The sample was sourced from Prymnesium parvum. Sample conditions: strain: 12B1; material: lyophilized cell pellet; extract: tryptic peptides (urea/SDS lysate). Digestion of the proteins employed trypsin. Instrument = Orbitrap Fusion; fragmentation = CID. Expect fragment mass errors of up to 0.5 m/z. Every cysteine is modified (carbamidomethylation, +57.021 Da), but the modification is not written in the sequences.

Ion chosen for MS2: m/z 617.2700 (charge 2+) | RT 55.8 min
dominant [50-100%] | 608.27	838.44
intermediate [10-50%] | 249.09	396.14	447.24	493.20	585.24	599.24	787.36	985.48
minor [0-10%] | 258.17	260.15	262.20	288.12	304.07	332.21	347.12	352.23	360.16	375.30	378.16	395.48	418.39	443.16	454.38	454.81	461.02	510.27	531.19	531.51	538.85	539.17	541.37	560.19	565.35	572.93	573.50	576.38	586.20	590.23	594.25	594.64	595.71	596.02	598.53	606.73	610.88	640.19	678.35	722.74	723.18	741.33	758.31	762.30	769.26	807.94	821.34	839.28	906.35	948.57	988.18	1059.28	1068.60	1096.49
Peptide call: M[Oxidation]TM[Oxidation]PFFSNAR [0.99]
Modifications: oxidation on M1 and oxidation on M3
Molecular formula: C53H80N14O16S2
Monoisotopic mass: 1232.5318 Da
Precursor mass error: -5.2 ppm
Explained intensity: 67%
Cleavages seen: 6 of 9
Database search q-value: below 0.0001
Organism: Prymnesium parvum
Order not fixed by the main ion series: M1-T2, N8-R10
Ions assigned:
249.09: b2
360.16: y3
378.16: b3-18
396.14: b3
447.24: y4
493.20: b4
576.38: y5-18
594.25: y5
608.27: precursor-18^2
640.19: b5
769.26: b6-18
787.36: b6
821.34: y7-17
838.44: y7
839.28: y7 13C
985.48: y8